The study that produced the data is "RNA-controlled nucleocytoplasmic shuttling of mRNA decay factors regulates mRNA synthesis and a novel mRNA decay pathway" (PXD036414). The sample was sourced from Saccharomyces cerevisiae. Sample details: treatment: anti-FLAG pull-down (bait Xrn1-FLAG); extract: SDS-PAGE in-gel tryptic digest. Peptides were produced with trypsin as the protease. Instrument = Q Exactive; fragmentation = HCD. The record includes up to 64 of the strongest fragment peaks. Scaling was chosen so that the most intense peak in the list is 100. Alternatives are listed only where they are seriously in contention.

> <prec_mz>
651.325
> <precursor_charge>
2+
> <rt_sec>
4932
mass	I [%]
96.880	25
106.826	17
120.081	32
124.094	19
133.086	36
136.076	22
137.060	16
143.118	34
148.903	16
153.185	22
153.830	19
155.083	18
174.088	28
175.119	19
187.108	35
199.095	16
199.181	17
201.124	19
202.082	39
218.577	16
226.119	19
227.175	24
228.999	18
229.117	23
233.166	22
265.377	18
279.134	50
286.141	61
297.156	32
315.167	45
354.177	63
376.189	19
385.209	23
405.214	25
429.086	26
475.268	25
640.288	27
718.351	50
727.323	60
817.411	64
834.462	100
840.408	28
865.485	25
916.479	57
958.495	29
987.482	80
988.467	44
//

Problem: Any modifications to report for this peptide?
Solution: No.

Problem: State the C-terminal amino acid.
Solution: Lysine, symbol K.

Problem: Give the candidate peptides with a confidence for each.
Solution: NSIFISYDNTK
ID confidence: almost certain, 99%
Also possible: none found

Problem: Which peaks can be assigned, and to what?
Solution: y5 640.288, y6 727.323, y7 840.408, y8 987.482, b2 202.082, b3 315.167, b3-18 297.156, a2 174.088, immonium F 120.081, immonium Y 136.076